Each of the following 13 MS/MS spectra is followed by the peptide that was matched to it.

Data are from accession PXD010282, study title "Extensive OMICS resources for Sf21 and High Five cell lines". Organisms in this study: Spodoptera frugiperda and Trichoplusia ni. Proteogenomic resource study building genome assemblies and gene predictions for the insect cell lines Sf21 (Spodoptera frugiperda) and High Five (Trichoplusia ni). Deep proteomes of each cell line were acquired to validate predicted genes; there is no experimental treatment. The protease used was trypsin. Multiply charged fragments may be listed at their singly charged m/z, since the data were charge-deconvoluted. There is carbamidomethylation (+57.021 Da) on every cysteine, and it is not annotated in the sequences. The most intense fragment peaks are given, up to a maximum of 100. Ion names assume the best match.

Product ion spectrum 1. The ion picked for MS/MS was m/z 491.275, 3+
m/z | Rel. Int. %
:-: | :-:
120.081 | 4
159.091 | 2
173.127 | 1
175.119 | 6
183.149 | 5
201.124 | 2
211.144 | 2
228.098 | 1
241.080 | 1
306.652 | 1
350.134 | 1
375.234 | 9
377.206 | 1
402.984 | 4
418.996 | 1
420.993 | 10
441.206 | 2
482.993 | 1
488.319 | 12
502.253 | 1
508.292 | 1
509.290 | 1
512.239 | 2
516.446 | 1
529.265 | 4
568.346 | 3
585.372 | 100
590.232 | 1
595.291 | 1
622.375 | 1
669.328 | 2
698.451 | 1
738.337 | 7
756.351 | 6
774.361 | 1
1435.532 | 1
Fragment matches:
  175.119 y1
  375.234 y3
  488.319 y4
  585.372 y5
  698.451 y6
  529.265 b5
  774.361 b8
  568.346 y5-NH3
  241.080 b2-NH3
  512.239 b5-NH3
  669.328 b7-H2O
  756.351 b8-H2O
  173.127 SL-CO internal
  183.149 LP-CO internal
  201.124 SL internal
  211.144 LP internal
Call: QESLATGSLPITVR [fairly confident, 90%]
Modifications: none
Bond coverage: 6 of 13

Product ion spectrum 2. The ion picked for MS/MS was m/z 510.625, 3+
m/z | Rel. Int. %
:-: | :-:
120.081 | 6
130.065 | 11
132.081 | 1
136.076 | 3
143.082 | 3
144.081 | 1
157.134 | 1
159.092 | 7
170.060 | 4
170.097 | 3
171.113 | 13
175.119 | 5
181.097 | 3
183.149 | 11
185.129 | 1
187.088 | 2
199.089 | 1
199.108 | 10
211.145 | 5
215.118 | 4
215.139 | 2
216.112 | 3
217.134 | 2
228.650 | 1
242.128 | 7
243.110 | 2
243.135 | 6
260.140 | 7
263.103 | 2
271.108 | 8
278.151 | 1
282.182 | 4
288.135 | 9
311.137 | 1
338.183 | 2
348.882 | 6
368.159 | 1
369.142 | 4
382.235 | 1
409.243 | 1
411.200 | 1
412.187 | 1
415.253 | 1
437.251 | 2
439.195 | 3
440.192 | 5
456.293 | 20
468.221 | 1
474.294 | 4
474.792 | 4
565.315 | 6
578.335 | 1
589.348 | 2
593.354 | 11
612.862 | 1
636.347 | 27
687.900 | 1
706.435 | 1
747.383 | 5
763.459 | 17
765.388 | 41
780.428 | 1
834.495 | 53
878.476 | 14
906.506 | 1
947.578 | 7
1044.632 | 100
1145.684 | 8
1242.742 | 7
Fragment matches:
  175.119 y1
  456.293 y4
  228.650 y4²⁺
  593.354 y5
  706.435 y6
  763.459 y7
  382.235 y7²⁺
  834.495 y8
  947.578 y9
  474.294 y9²⁺
  1044.632 y10
  1145.684 y11
  1242.742 y12
  288.135 b2
  409.243 y8-NH3²⁺
  612.862 y12-H2O²⁺
  468.221 b4-H2O
  260.140 a2
  157.134 IA-CO internal
  171.113 GL internal
  181.097 TP-H2O internal
  183.149 PI-CO internal
  185.129 IA internal
  199.108 TP internal
  211.145 PI internal
  282.182 PIA internal
  589.348 PIAGLH internal
  159.092 imm W
  474.792 y9²⁺ 13C
Call: WTPTPIAGLHPAIR [confident, 99%]
Modifications: none
Bond coverage: 10 of 13
Organism: Trichoplusia ni

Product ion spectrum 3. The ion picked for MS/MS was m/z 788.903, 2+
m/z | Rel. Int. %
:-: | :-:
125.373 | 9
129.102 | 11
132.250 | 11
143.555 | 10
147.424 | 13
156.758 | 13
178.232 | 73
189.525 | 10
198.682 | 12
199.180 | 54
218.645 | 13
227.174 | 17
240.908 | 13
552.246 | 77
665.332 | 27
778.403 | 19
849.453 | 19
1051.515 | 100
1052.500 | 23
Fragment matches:
  552.246 y5
  665.332 y6
  778.403 y7
  849.453 y8
  1051.515 y10
  227.174 b2
  129.102 y1-H2O
  199.180 a2
Call: LLNNASDALLGSCTK [fairly confident, 90%]
Modifications: only the fixed ones
Bond coverage: 6 of 14
Organism: Trichoplusia ni

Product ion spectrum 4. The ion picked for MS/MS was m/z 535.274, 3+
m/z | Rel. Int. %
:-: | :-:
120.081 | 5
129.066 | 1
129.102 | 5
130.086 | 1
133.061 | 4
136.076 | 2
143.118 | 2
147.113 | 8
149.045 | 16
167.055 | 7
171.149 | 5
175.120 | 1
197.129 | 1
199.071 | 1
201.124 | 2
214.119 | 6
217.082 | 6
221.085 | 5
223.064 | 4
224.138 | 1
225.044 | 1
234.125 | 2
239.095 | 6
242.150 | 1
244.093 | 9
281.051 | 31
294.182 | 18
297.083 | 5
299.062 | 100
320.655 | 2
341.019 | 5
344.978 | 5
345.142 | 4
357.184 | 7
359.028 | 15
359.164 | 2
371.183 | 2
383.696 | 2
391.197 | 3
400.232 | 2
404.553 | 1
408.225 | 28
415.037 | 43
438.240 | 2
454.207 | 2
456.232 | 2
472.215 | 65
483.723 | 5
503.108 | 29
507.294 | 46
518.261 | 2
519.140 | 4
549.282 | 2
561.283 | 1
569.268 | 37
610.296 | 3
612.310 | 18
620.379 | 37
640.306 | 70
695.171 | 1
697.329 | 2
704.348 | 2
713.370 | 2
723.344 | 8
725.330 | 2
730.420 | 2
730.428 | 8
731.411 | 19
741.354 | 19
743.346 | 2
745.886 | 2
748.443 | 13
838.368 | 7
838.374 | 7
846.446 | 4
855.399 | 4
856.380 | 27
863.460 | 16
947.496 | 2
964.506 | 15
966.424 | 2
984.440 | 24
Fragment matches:
  147.113 y1
  294.182 y2
  408.225 y3
  507.294 y4
  620.379 y5
  748.443 y6
  863.460 y7
  964.506 y8
  745.886 y13²⁺
  472.215 b4
  569.268 b5
  640.306 b6
  320.655 b6²⁺
  741.354 b7
  371.183 b7²⁺
  856.380 b8
  984.440 b9
  129.102 y1-H2O
  130.086 y1-NH3
  391.197 y3-NH3
  731.411 y6-NH3
  454.207 b4-H2O
  723.344 b7-H2O
  838.368 b8-H2O
  966.424 b9-H2O
  483.723 b9-H2O²⁺
  612.310 a6
  199.071 TD-H2O internal
  214.119 VN internal
  217.082 TD internal
  242.150 QL internal
  244.093 DQ internal
  345.142 TDQ internal
  120.081 imm F
Call: [+42.0106]-ASRDPATDQLVNFK [confident, 99%]
Modifications: acetylation on the N-terminus
Bond coverage: 11 of 13
Organism: Trichoplusia ni

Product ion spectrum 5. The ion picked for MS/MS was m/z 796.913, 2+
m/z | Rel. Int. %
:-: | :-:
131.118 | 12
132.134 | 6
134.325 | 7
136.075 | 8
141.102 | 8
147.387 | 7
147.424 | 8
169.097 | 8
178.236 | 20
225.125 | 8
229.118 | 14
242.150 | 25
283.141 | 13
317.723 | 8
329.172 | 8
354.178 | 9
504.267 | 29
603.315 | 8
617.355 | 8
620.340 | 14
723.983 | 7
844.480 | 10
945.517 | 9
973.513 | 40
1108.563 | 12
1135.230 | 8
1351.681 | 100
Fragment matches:
  504.267 y4
  617.355 y5
  844.480 y7
  945.517 y8
  1351.681 y12
  242.150 b2
  225.125 b2-NH3
  229.118 ID internal
  136.075 imm Y
Call: IQGGEYTNLIDLEK [fairly confident, 90%]
Modifications: none
Bond coverage: 5 of 13

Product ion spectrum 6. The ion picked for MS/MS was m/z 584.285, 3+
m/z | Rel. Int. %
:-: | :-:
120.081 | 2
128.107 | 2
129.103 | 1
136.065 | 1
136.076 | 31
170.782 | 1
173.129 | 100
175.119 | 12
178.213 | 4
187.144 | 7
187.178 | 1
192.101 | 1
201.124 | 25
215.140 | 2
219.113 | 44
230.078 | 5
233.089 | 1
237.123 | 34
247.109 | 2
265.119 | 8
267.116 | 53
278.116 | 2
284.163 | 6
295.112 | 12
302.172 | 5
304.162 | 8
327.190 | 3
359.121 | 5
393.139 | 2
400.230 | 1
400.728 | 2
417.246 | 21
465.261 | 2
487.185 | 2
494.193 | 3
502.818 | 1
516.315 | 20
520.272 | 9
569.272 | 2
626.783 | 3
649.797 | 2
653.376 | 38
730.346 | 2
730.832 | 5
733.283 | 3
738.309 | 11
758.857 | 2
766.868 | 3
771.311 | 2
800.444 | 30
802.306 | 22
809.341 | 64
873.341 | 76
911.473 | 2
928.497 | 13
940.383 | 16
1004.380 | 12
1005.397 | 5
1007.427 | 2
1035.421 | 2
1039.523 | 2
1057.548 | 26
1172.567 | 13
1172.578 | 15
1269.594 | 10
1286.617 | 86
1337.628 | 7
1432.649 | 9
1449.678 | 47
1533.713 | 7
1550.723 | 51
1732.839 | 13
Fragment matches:
  175.119 y1
  304.162 y2
  417.246 y3
  516.315 y4
  653.376 y5
  327.190 y5²⁺
  800.444 y6
  400.728 y6²⁺
  928.497 y7
  1057.548 y8
  1172.567 y9
  1286.617 y10
  1449.678 y11
  1550.723 y12
  201.124 b2
  302.172 b3
  911.473 y7-NH3
  1039.523 y8-H2O
  520.272 y8-H2O²⁺
  1269.594 y10-NH3
  1432.649 y11-NH3
  1533.713 y12-NH3
  766.868 y12-H2O²⁺
  284.163 b3-H2O
  173.129 a2
  187.144 LT-CO internal
  215.140 LT internal
  230.078 ND internal
  237.123 TY-CO internal
  247.109 TY-H2O internal
  265.119 TY internal
  278.116 YN internal
  359.121 NDE internal
  393.139 YND internal
  494.193 TYND internal
  120.081 imm F
  136.076 imm Y
Call: SLTYNDEQFHVLER [confident, 99%]
Modifications: none
Bond coverage: 12 of 13

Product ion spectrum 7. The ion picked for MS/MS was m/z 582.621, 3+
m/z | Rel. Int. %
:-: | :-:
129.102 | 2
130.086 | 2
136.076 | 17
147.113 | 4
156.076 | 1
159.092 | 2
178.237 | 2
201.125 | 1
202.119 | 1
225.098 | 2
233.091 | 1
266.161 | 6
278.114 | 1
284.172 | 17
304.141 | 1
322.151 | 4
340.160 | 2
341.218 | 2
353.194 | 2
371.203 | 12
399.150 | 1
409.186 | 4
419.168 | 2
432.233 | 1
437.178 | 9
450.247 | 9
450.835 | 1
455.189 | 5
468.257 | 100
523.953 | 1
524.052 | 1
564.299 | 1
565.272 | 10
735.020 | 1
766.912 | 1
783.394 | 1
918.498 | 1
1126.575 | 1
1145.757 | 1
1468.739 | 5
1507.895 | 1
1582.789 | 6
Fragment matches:
  147.113 y1
  918.498 y7
  1126.575 y9
  1468.739 y12
  1582.789 y13
  278.114 b2
  129.102 y1-H2O
  130.086 y1-NH3
  783.394 y13-NH3²⁺
  136.076 imm Y
  159.092 imm W
Call: YNNDIAHETLEWIK [fairly confident, 90%]
Modifications: none
Bond coverage: 5 of 13
Organism: Trichoplusia ni

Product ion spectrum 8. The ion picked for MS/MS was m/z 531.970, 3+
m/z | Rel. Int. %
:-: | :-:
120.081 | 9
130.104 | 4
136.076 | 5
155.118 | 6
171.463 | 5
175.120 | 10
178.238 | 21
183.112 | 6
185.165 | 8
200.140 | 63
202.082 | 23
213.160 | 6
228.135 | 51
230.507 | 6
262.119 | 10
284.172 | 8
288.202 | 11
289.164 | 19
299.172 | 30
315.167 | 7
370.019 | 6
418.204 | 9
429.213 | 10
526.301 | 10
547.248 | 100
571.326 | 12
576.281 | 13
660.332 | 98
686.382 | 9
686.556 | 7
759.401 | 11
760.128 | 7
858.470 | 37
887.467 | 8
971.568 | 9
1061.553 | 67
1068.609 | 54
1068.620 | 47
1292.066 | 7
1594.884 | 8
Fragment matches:
  284.172 y2
  571.326 y5
  858.470 y8
  1068.609 y10
  228.135 b2
  526.301 b5
  200.140 a2
  299.172 NLA internal
Call: NLNLAPLSSLSVTHK [fairly confident, 90%]
Modifications: none
Bond coverage: 5 of 14
Organism: Trichoplusia ni

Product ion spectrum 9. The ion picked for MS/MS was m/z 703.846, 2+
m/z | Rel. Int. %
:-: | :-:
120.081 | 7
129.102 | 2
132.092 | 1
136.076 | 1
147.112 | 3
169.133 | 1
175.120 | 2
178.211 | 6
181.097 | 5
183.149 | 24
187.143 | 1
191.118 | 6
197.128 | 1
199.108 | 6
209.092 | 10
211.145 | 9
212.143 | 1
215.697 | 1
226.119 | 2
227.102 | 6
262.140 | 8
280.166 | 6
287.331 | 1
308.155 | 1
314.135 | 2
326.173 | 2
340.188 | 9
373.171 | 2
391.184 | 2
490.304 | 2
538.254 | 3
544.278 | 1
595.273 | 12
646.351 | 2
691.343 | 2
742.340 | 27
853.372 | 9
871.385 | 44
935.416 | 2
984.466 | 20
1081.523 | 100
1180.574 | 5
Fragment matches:
  147.112 y1
  262.140 y2
  391.184 y3
  538.254 y4
  595.273 y5
  742.340 y6
  871.385 y7
  984.466 y8
  1081.523 y9
  1180.574 y10
  227.102 b2
  326.173 b3
  129.102 y1-H2O
  373.171 y3-H2O
  853.372 y7-H2O
  209.092 b2-H2O
  199.108 a2
  169.133 PV-CO internal
  183.149 PI-CO internal
  197.128 PV internal
  211.145 PI internal
  340.188 PIE internal
  544.278 PIEFG internal
  691.343 PIEFGF internal
  120.081 imm F
Call: EPVPIEFGFEDK [confident, 99%]
Modifications: none
Bond coverage: 10 of 11
Organism: Trichoplusia ni

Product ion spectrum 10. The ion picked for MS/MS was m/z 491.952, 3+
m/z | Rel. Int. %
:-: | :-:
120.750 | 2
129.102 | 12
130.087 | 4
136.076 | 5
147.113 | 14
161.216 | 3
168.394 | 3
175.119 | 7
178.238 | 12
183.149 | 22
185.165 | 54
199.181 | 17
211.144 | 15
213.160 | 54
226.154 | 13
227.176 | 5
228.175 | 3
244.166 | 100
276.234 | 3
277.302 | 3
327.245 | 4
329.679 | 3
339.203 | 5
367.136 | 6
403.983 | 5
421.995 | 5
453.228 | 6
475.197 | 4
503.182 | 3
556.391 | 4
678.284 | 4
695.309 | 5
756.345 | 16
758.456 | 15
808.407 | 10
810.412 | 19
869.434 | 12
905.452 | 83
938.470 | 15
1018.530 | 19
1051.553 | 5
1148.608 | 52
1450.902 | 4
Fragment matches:
  147.113 y1
  244.166 y2
  810.412 y7
  938.470 y8
  1051.553 y9
  1148.608 y10
  213.160 b2
  129.102 y1-H2O
  130.087 y1-NH3
  226.154 y2-H2O
  185.165 a2
  183.149 IP-CO internal
  199.181 LI-CO internal
  211.144 IP internal
  227.176 LI internal
  339.203 PLQ internal
  367.136 HND internal
Call: VLIPLQSLHNDPK [confident, 99%]
Modifications: none
Bond coverage: 7 of 12
Organism: Trichoplusia ni

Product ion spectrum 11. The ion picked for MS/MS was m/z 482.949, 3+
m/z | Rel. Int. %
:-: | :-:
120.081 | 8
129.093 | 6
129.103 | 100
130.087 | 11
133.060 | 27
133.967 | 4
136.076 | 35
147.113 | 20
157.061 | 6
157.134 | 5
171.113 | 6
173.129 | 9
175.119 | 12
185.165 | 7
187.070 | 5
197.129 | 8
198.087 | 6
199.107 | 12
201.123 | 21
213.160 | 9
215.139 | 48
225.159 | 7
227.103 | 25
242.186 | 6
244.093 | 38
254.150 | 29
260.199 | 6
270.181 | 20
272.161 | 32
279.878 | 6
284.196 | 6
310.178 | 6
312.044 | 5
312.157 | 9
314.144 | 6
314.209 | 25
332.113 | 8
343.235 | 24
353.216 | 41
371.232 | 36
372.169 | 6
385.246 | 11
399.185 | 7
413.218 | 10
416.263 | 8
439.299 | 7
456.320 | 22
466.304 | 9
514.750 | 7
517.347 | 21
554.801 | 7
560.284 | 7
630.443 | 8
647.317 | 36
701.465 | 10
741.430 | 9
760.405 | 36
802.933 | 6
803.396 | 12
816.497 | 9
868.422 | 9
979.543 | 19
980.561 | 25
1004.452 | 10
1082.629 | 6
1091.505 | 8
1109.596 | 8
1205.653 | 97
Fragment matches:
  147.113 y1
  260.199 y2
  517.347 y4
  701.465 y6
  816.497 y7
  979.543 y8
  554.801 y9²⁺
  1205.653 y10
  242.186 b2
  129.103 y1-H2O
  130.087 y1-NH3
  225.159 b2-NH3
  136.076 imm Y
Call: LKPEYDALTRIK [confident, 99%]
Modifications: none
Bond coverage: 8 of 11

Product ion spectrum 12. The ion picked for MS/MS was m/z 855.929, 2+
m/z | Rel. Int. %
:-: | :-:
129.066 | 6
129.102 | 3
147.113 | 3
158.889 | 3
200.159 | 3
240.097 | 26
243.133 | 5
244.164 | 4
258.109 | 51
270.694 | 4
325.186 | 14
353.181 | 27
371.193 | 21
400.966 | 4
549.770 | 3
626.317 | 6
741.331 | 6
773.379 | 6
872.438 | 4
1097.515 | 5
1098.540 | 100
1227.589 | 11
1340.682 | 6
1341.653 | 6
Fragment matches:
  147.113 y1
  244.164 y2
  626.317 y5
  773.379 y6
  872.438 y7
  1098.540 y9
  549.770 y9²⁺
  1227.589 y10
  1340.682 y11
  258.109 b2
  371.193 b3
  129.102 y1-H2O
  240.097 b2-H2O
  353.181 b3-H2O
  243.133 LE internal
Call: EQILEPEVFHMNPK [confident, 99%]
Modifications: none
Bond coverage: 9 of 13

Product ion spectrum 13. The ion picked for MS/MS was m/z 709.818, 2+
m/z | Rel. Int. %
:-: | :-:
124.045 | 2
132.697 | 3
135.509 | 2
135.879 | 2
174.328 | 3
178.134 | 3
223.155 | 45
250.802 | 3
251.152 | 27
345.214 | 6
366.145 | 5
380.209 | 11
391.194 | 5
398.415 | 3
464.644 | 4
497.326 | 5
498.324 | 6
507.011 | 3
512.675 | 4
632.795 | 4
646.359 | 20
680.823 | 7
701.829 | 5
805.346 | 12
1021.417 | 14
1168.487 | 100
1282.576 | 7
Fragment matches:
  391.194 y3
  805.346 y7
  1021.417 y9
  1168.487 y10
  251.152 b2
  380.209 b3-H2O
  223.155 a2
Call: HIFTDQGNDSER [fairly confident, 90%]
Modifications: none
Bond coverage: 4 of 11
Organism: Trichoplusia ni